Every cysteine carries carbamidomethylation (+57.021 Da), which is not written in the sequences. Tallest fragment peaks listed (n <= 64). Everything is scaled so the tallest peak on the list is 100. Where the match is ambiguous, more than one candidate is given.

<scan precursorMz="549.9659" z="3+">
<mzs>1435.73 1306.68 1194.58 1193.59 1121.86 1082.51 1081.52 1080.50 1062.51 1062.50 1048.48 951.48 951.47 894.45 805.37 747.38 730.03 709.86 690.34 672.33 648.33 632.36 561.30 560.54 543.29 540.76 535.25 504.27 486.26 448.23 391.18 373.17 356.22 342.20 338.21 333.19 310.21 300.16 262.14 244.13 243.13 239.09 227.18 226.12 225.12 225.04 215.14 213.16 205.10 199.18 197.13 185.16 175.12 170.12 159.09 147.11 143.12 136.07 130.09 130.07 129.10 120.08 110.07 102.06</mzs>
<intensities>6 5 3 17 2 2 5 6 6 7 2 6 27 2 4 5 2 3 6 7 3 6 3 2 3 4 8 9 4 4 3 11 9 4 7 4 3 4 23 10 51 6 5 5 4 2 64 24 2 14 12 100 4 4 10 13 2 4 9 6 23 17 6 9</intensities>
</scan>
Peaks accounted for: y1 +K at 147.11; y2 +D at 262.14; y3 +E at 391.18; y4 +I at 504.27; y5 +K at 632.36; y6 +D at 747.38; y7 +F at 894.45; y8 +G at 951.48; y9 +E at 1080.50; y9 2+ at 540.76; y10 +L at 1193.59; y11 +L at 1306.68; y12 +E at 1435.73; b2 +VI at 213.16; b3 +E at 342.20; y1-H2O at 129.10; y1-NH3 at 130.09; y2-H2O at 244.13; y3-H2O at 373.17; y4-H2O at 486.26; y9-H2O at 1062.51; y12-NH3 2+ at 709.86; a2 at 185.16; LL-CO internal at 199.18; GF internal at 205.10; IE-CO internal at 215.14; IE-H2O internal at 225.12; LL internal at 227.18; IE internal at 243.13; LEG internal at 300.16; IEL-H2O internal at 338.21; IEL internal at 356.22; imm(E) at 102.06; imm(F) at 120.08
Rank 1: VIELLEGFDKIEDK
Posterior probability: 99%
Theoretical neutral mass: 1646.8767 Da; Mass error: -0.5 ppm; Intensity explained: 76%; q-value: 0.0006; From protein: Acyl carrier protein (DASC09_052900, A0AAV5QTN9); Neutral mass: 1646.876 Da; Order taken from the database: V1-I2

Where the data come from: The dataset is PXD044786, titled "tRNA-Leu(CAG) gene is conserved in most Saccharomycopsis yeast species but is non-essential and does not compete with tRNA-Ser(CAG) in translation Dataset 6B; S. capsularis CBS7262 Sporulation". Sample species: Saccharomycopsis capsularis. Experimental condition: strain: CBS7262; material: cells; treatment: sporulation conditions; medium: YM agar; time: 24 days at 25°C. The peptides result from digestion with trypsin. The spectra were recorded on Q Exactive. Charge deconvolution was applied to those fragments whose charge was readable.